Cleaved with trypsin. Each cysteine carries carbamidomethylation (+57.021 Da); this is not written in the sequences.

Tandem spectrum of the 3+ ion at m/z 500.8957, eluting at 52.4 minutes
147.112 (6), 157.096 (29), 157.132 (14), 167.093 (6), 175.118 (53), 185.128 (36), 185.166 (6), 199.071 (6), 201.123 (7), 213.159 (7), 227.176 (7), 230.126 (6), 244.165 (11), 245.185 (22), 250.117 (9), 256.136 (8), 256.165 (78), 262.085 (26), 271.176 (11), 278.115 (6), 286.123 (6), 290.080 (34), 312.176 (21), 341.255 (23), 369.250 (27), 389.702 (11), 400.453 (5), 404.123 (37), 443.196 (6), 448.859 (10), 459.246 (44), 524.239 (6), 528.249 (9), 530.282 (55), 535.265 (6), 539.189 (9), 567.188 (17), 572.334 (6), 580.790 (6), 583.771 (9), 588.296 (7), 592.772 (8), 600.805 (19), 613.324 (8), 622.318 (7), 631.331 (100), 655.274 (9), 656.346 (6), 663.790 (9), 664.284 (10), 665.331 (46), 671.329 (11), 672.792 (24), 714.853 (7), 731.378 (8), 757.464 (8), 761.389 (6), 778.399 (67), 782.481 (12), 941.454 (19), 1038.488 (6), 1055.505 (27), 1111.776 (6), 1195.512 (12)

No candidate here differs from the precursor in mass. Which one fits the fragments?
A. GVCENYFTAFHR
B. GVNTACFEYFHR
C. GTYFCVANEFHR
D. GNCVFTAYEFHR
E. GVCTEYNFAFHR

Answer: A, GVCENYFTAFHR. Compare the matched b and y ions: 15 for A, 8 for B, 6 for C, 6 for D and 9 for E.

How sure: 0.99
Assignments: 157.10 (b2) | 175.12 (y1) | 230.13 (y3²⁺) | 250.12 (int. NY-CO) | 262.09 (int. CE-CO) | 278.12 (int. NY) | 290.08 (int. CE) | 312.18 (y2) | 389.70 (y6²⁺) | 404.12 (int. CEN) | 459.25 (y3) | 528.25 (y8²⁺) | 530.28 (y4) | 567.19 (int. CENY) | 583.77 (y9-H2O²⁺) | 592.77 (y9²⁺) | 613.32 (y5-H2O) | 631.33 (y5) | 655.27 (b11-NH3²⁺) | 663.79 (b11²⁺) | 664.28 (y10-NH3²⁺) | 672.79 (y10²⁺) | 778.40 (y6) | 941.45 (y7) | 1038.49 (y8-NH3) | 1055.51 (y8)